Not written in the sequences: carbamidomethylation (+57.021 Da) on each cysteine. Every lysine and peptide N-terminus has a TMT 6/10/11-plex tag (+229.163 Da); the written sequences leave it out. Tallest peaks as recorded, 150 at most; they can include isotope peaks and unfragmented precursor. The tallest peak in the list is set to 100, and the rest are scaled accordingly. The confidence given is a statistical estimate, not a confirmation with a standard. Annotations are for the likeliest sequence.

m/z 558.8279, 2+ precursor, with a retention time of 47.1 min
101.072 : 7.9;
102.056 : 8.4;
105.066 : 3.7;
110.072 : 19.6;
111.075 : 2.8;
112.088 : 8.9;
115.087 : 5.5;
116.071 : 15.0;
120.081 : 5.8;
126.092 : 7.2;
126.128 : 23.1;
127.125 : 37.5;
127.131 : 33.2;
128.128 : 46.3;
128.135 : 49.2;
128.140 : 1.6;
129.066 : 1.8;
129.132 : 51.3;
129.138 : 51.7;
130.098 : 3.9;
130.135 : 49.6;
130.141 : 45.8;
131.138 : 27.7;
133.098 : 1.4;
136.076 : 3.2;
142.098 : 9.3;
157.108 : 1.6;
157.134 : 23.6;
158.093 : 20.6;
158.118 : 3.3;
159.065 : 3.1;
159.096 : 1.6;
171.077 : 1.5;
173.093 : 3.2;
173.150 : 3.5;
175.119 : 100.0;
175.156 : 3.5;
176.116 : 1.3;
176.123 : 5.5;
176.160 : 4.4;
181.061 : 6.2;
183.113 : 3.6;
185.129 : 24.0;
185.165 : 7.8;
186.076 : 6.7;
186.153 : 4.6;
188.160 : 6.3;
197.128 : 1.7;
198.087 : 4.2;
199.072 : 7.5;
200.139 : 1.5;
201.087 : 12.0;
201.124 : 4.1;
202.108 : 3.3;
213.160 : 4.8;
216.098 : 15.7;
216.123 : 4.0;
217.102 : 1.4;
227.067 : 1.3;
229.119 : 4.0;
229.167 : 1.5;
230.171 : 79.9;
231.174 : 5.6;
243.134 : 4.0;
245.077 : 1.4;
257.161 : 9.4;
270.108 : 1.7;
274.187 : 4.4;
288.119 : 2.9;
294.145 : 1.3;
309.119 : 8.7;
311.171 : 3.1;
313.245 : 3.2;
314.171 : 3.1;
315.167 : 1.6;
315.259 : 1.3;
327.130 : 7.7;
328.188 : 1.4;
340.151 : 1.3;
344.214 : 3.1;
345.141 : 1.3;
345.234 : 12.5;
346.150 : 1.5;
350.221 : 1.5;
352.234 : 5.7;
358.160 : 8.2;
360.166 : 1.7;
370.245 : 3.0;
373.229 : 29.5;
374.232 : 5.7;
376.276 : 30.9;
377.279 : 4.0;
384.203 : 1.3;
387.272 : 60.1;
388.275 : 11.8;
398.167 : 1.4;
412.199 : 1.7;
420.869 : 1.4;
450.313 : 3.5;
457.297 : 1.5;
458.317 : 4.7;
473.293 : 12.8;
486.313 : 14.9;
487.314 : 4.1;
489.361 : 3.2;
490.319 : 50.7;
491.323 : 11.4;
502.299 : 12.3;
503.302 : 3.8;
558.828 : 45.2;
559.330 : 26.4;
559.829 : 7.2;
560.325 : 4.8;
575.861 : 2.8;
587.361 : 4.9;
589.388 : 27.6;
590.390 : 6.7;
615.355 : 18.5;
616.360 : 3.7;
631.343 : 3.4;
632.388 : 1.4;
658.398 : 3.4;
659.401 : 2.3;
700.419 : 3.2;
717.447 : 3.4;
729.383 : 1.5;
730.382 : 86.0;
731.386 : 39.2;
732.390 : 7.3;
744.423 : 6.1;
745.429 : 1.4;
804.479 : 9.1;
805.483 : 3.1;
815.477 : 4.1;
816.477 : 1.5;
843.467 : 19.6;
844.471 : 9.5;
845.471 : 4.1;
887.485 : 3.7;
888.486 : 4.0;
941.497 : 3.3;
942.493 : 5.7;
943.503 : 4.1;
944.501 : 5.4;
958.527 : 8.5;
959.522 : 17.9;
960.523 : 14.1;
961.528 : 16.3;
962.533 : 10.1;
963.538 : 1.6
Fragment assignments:
175.12  y1
274.19  y2
387.27  y3
502.30  y4
631.34  y5
744.42  y6
373.23  b1
486.31  b2
615.36  b3
730.38  b4
843.47  b5
157.11  y1-18
158.09  y1-17
257.16  y2-17
370.25  y3-17
345.23  a1
458.32  a2
587.36  a3
815.48  a5
558.83  prec^2
328.19  int(DLV)
340.15  int(LED-18)
358.16  int(LED)
102.06  imm E
112.09  imm R-17
230.17  tag ion
126.13  reporter
127.13  reporter
127.13  reporter
128.13  reporter
128.14  reporter
128.14  reporter
129.13  reporter
129.14  reporter
130.14  reporter
130.14  reporter
131.14  reporter
159.10  y1-17 13C
176.12  y1 13C
231.17  tag ion 13C
374.23  b1 13C
388.28  y3 13C
487.31  b2 13C
503.30  y4 13C
559.33  prec^2 13C
559.83  prec^2 13C2
616.36  b3 13C
731.39  b4 13C
732.39  b4 13C2
745.43  y6 13C
816.48  a5 13C
844.47  b5 13C
845.47  b5 13C2
Assignment: E(me)LEDLVR (0.90)
Matched intensity: 65% | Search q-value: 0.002 | Protein match: NAD-dependent protein deacetylase sirtuin-2 (Sirt2, Q8VDQ8) | Residues: 340-346 | Species: Mus musculus | Neutral mass: 1115.641 Da

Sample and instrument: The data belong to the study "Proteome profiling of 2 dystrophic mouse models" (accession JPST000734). Sample from Mus musculus. Conditions of this sample: strain: C57BL/6 background; material: tibialis anterior muscle; health: mixed: healthy and Duchenne muscular dystrophy models; time: 16 weeks of age; multiplexed genotypes: wild type, mdx, mdx52 (3 mice each); fraction: IEF fraction 38. Proteolysis: trypsin. Acquisition details: instrument Q Exactive, fragmentation HCD.